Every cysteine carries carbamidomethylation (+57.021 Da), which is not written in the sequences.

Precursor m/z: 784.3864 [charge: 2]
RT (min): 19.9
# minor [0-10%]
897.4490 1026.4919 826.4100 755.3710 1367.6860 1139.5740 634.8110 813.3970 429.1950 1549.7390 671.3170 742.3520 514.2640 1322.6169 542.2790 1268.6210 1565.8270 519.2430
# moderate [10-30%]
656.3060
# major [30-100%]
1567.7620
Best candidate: AEVELEAAVHSADAR [confident]
Monoisotopic mass: 1566.7638 Da | Precursor mass error: -3.5 ppm | Intensity explained: 97% | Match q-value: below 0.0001 | Measured neutral mass: 1566.758 Da
Fragment ions: 429.1950 = b4 | 519.2430 = y5 | 542.2790 = b5 | 634.8110 = y12++ | 656.3060 = y6 | 671.3170 = b6 | 742.3520 = b7 | 755.3710 = y7 | 813.3970 = b8 | 826.4100 = y8 | 897.4490 = y9 | 1026.4919 = y10 | 1139.5740 = y11 | 1268.6210 = y12 | 1322.6169 = b13 | 1367.6860 = y13 | 1567.7620 = prec

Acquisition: The sample was obtained from Periconia digitata. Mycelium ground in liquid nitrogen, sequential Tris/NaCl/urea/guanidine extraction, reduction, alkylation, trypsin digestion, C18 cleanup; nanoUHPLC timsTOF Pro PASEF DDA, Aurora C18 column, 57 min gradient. Protease for the digest: trypsin. Spectrometer: timsTOF Pro.